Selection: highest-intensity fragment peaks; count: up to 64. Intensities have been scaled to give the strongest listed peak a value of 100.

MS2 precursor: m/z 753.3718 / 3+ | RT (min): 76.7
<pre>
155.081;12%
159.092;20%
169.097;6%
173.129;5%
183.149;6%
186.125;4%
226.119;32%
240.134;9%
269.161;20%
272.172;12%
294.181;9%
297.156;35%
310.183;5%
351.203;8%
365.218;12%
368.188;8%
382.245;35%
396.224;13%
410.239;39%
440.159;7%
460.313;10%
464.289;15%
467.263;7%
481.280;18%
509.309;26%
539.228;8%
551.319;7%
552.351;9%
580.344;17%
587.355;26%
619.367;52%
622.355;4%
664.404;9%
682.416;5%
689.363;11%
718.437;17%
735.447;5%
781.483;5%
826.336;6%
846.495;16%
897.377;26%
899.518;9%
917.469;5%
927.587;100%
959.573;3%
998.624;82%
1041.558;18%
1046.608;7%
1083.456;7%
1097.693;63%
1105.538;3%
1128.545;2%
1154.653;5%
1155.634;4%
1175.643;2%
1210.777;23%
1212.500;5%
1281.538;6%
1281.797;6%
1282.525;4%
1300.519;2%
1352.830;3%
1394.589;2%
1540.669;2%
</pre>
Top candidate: (+42.01)-MEHVTEGAWESLQVPLHPR (99%)
Modifications: acetylation on the N-terminus
Molecular formula: C100H152N28O30S
Calculated monoisotopic mass: 2257.0950 Da
Error: -0.6 ppm
Matched intensity: 22%
Bonds covered: 11 of 18
Protein match: ATP-dependent RNA helicase DDX55 (Ddx55, Q6ZPL9)
Residues: 1-19
Precursor neutral mass: 2257.094 Da
Peak labels:
<pre>
155.081;12% (?)
159.092;20% (imm W)
169.097;6% (?)
173.129;5% (?)
183.149;6% (?)
186.125;4% (?)
226.119;32% (?)
240.134;9% (?)
269.161;20% (?)
272.172;12% (y2)
294.181;9% (?)
297.156;35% (?)
310.183;5% (y5²⁺)
351.203;8% (y6-NH3²⁺)
365.218;12% (?)
368.188;8% (?)
382.245;35% (?)
396.224;13% (?)
410.239;39% (?)
440.159;7% (b3)
460.313;10% (?)
464.289;15% (?)
467.263;7% (?)
481.280;18% (?)
509.309;26% (?)
539.228;8% (b4)
551.319;7% (?)
552.351;9% (?)
580.344;17% (?)
587.355;26% (?)
619.367;52% (y5)
622.355;4% (?)
664.404;9% (?)
682.416;5% (?)
689.363;11% (?)
718.437;17% (y6)
735.447;5% (?)
781.483;5% (?)
826.336;6% (b7)
846.495;16% (y7)
897.377;26% (b8)
899.518;9% (?)
917.469;5% (?)
927.587;100% (?)
959.573;3% (y8)
998.624;82% (?)
1041.558;18% (?)
1046.608;7% (y9)
1083.456;7% (b9)
1097.693;63% (?)
1105.538;3% (?)
1128.545;2% (?)
1154.653;5% (?)
1155.634;4% (?)
1175.643;2% (y10)
1210.777;23% (?)
1212.500;5% (b10)
1281.538;6% (?)
1281.797;6% (?)
1282.525;4% (?)
1300.519;2% (?)
1352.830;3% (?)
1394.589;2% (b12-H2O)
1540.669;2% (b13)
</pre>
Probable second peptide in the scan: GPAALVAPASVITIVK (2+), giving 155.081: b2, 226.119: b3, 297.156: b4, 410.239: b5, 460.313: y4, 509.309: b6, 580.344: b7, 927.587: y9, 998.624: y10, 1097.693: y11, 1210.777: y12

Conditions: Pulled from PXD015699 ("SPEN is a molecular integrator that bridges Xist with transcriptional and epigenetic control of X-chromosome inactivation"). Sample from Mus musculus. Proteins were digested with trypsin. The spectra come from Q Exactive HF-X, and fragmentation was by HCD.